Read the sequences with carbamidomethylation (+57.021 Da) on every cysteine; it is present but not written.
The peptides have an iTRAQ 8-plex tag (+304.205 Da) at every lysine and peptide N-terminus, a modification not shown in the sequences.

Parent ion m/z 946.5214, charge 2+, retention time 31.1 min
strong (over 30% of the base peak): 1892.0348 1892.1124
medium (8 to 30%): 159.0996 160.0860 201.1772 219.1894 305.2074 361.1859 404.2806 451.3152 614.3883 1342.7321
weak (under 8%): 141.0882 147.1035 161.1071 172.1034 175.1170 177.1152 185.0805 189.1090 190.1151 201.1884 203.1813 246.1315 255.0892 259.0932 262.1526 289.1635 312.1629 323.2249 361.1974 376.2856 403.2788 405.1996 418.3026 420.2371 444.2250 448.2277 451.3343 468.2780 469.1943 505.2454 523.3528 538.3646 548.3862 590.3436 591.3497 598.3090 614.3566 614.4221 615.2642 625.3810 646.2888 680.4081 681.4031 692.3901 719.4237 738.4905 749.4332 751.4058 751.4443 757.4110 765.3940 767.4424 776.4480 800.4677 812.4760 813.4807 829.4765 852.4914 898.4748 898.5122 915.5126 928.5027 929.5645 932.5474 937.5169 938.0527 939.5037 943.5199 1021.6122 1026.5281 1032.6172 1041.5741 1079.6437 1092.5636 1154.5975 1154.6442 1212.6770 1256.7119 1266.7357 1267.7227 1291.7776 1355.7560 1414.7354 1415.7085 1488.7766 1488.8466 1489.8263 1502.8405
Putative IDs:
  VFESMQQLSSK: good
Modified residues: only the fixed ones; Chemical formula: C69[13C]14H138N20[15N]2O25S; Precursor mass error: -2.8 ppm; Matched intensity: 12%; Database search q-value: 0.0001; Stretches of unproven order: F2-E3
Annotated peaks: a1 = 376.2856, b1 = 404.2806, y1 = 451.3152, a2 = 523.3528, y8-NH3²⁺ = 598.3090, y3 = 625.3810, b3 = 680.4081, b4 = 767.4424, b5 = 898.4748, p-H2O²⁺ = 937.5169, b6 = 1026.5281, b7 = 1154.5975, y8 = 1212.6770, y10 = 1488.7766

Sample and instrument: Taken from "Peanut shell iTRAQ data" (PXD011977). This sample is of Arachis hypogaea origin. Conditions of this sample: run type: fraction series; material: shell; extract: high-pH reversed-phase peptide fraction; itraq channels: mixed treatment conditions. enzyme=trypsin. The peptides were measured on TripleTOF 5600.